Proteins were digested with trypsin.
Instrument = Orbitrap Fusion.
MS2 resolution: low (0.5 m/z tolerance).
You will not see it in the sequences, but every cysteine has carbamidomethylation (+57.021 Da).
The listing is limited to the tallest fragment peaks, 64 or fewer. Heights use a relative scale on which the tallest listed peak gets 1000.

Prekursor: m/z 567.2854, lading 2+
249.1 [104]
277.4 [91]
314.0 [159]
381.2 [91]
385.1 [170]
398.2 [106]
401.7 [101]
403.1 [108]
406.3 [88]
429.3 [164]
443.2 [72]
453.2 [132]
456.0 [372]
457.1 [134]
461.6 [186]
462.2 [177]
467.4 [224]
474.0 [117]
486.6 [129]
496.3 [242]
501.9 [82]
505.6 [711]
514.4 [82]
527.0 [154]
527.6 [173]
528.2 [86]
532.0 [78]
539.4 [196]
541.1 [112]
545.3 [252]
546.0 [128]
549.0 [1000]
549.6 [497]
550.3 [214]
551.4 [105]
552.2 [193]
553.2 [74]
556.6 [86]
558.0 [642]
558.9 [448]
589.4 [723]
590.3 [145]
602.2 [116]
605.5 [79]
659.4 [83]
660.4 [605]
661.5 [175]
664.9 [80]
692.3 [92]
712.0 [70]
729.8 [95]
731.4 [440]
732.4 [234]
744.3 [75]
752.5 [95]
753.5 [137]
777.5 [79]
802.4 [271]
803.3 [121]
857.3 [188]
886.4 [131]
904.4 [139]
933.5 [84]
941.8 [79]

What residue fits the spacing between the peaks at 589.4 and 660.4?
The gap is 71.0, which matches alanine (A), residue mass 71.0.

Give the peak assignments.
589.4 y6
660.4 y7
731.4 y8
802.4 y9
401.7 y9^2
933.5 y10
467.4 y10^2
403.1 b4
545.3 b6
602.2 b7
659.4 b8
886.4 b10
314.0 b3-H2O
385.1 b4-H2O
558.0 parent-H2O^2
590.3 y6 isotope
661.5 y7 isotope
732.4 y8 isotope
803.3 y9 isotope

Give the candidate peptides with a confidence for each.
1. EAMAAAGGNITK | 0.99

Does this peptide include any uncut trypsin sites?
Missed cleavages: none.

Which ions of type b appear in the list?
b4, b6, b7, b8 and b10.

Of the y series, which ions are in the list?
y6, y7, y8, y9 and y10.

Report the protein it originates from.
Acetyl-CoA carboxylase (KP509_39G027900, A0A8T2Q013), residues 2118 to 2129.